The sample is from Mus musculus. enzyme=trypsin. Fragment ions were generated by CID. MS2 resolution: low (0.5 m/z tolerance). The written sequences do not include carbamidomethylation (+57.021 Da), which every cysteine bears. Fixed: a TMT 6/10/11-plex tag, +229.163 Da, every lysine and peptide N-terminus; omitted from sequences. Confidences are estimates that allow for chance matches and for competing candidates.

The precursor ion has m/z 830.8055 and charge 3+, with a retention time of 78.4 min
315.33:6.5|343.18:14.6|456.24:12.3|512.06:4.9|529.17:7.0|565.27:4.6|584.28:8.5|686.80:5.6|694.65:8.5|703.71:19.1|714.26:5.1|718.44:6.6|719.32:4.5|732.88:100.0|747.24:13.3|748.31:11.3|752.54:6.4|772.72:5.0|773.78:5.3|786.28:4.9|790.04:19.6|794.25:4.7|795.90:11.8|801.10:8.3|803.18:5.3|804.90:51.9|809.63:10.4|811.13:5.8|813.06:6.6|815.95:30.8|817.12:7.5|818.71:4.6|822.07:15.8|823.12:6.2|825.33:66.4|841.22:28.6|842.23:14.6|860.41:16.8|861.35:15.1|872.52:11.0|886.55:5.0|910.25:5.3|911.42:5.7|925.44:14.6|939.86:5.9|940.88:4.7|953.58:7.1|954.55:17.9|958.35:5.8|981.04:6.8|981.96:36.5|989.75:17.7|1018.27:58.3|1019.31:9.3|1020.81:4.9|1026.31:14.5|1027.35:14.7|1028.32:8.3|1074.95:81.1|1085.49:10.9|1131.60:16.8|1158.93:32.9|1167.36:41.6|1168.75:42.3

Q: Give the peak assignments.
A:
529.17: y4
841.22: y7 +QAL
703.71: y12++
815.95: y14++ +PQ
872.52: y15++ +L
989.75: y17++ +AY
1018.27: y18++ +G
1074.95: y19++ +I
343.18: b1 +L
456.24: b2 +I
584.28: b4 +GA
747.24: b5 +Y
860.41: b6 +L
1085.49: b8 +PQ
718.44: b11++ +PPR
825.33: b13++ +VD
925.44: b15++ +QA
981.96: b16++ +L
1158.93: b19++ +PQE
842.23: y7 M+1

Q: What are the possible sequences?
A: LIGAYLPQPPRVDQALPQER (near certain, 99%)